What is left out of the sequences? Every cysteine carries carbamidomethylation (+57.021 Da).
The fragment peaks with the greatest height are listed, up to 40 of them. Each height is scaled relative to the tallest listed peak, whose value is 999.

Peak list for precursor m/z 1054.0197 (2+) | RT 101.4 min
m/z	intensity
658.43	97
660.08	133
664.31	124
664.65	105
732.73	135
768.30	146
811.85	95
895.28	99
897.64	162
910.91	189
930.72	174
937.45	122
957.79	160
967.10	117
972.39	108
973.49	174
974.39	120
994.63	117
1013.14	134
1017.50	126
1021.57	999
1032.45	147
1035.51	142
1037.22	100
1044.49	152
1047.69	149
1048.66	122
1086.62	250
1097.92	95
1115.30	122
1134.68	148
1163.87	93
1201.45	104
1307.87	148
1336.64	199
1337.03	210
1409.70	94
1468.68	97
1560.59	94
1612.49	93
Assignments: {"658.43": "b7", "768.30": "y6", "897.64": "y17++", "973.49": "b10", "974.39": "b10 13C", "1021.57": "y9", "1086.62": "b11", "1134.68": "y10", "1336.64": "y12", "1468.68": "b15"}
Best hit: VLTTDGALSDLPGVEM[Oxidation]M[Oxidation]LGR (fairly high, 90%)
Mods: oxidation on M16 and oxidation on M17; Chemical formula: C88H151N23O32S2; Error: -4.2 ppm; Matched intensity: 39%; Bond coverage: 7 of 19; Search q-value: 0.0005; Source protein: Uncharacterized protein (AB1Y20_019981, A0AB34JTT7); Residues: 406-425; Order taken from the database: V1-T3, T4-A7, S9-D10, P12-V14, M16-R20

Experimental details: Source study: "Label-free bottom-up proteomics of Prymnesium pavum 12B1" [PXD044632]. In terms of species, the sample is from Prymnesium parvum. Experimental condition: strain: 12B1; material: lyophilized cell pellet; extract: tryptic peptides (urea/SDS lysate). Digestion of the proteins employed trypsin. Instrument used: Orbitrap Fusion. Fragmentation used: CID. Fragments were measured at unit resolution, so match them within 0.5 m/z.